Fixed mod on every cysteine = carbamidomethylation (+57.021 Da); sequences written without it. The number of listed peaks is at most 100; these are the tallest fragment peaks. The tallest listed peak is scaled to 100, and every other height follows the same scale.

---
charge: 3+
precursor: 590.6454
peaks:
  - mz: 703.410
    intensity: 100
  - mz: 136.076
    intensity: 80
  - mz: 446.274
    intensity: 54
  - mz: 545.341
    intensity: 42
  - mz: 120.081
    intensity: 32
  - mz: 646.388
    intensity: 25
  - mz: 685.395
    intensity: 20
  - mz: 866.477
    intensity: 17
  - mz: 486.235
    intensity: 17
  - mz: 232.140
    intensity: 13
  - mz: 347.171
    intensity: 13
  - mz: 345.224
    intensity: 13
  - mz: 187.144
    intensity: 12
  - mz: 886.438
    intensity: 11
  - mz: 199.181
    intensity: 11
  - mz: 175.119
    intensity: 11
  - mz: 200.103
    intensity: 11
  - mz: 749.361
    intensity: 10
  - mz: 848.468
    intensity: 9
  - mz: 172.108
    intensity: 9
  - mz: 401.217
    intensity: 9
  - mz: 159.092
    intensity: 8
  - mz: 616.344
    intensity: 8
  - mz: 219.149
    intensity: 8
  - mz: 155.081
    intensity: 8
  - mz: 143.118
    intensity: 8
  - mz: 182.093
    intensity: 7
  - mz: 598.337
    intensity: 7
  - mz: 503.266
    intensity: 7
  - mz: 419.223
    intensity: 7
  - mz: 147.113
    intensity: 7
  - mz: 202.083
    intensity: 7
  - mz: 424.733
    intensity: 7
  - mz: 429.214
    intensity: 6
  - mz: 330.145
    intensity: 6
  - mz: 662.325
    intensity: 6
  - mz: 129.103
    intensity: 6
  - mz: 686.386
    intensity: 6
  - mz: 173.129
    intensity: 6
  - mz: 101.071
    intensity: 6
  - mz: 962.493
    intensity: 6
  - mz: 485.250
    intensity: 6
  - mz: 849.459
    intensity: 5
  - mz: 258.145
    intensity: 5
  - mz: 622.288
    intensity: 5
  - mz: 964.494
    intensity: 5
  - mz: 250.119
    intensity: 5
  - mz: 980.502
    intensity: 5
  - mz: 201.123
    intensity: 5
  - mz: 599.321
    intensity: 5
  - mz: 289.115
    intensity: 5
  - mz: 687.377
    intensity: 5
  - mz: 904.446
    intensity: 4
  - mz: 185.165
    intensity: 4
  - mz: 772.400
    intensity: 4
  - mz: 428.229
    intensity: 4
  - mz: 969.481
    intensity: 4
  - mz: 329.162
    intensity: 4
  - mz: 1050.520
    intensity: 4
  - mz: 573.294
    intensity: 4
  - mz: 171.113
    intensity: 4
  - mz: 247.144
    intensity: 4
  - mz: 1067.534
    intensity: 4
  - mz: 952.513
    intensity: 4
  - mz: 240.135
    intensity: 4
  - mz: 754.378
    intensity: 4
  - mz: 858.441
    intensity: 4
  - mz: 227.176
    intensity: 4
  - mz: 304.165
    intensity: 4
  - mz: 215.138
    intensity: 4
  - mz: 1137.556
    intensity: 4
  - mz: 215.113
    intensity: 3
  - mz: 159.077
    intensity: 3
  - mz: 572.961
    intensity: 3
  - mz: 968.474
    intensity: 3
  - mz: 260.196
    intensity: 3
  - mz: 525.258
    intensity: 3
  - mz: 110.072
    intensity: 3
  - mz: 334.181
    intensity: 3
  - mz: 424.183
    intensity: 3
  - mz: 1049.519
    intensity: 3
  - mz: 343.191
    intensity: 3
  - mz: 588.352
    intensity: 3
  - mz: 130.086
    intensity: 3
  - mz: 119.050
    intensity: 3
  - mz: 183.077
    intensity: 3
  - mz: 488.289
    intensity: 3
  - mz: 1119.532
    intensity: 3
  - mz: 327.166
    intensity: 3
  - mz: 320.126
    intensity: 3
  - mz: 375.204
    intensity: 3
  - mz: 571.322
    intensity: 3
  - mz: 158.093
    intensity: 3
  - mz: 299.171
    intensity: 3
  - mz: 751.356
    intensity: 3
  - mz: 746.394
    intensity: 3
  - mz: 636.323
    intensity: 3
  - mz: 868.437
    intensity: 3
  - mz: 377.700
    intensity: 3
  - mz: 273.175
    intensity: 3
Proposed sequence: QAFVGLSSNYGTVTLGR - confident, 99%
PTMs: none; Elemental formula: C78H124N22O25; Mass error: +2.0 ppm; Share of listed intensity explained: 79%; Bonds covered: 13 of 16; Order not shown by the fragments: Q1-A2, V4-G5
Labelled peaks:
m/z 101.07: a1
m/z 120.08: Imm-F
m/z 136.08: Imm-Y
m/z 143.12: internal GL-CO
m/z 158.09: y1-NH3
m/z 159.08: internal GT
m/z 171.11: internal GL
m/z 172.11: a2
m/z 173.13: internal LS-CO
m/z 175.12: y1
m/z 182.09: b2-H2O
m/z 183.08: b2-NH3
m/z 187.14: internal TL-CO
m/z 200.10: b2
m/z 201.12: internal LS
m/z 202.08: internal SN
m/z 215.11: y2-NH3
m/z 215.14: internal TL
m/z 219.15: internal FV-CO
m/z 232.14: y2
m/z 240.14: internal GLS-H2O
m/z 247.14: internal FV
m/z 258.15: internal GLS
m/z 273.18: y5++
m/z 289.12: internal SSN
m/z 304.17: internal FVG
m/z 329.16: b3-H2O
m/z 330.15: b3-NH3
m/z 345.22: y3
m/z 347.17: b3
m/z 375.20: internal AFVG
m/z 424.73: y8-H2O++
m/z 428.23: b4-H2O
m/z 429.21: b4-NH3
m/z 446.27: y4
m/z 485.25: b5-H2O
m/z 486.24: b5-NH3
m/z 503.27: b5
m/z 545.34: y5
m/z 588.35: a6
m/z 598.34: b6-H2O
m/z 599.32: b6-NH3
m/z 616.34: b6
m/z 646.39: y6
m/z 685.40: y7-H2O
m/z 686.39: y7-NH3
m/z 703.41: y7
m/z 772.40: b8-H2O
m/z 848.47: y8-H2O
m/z 849.46: y8-NH3
m/z 866.48: y8
m/z 886.44: b9-H2O
m/z 904.45: b9
m/z 962.49: y9-H2O
m/z 980.50: y9
m/z 1049.52: b10-H2O
m/z 1050.52: y10-NH3
m/z 1137.56: y11-NH3

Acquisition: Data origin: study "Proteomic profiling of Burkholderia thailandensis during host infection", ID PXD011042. The study's record names Homo sapiens and Burkholderia thailandensis. Sample conditions: extract: total lysate (input); fraction: gel band 9. The sample was digested using trypsin. The spectra were recorded on Q Exactive.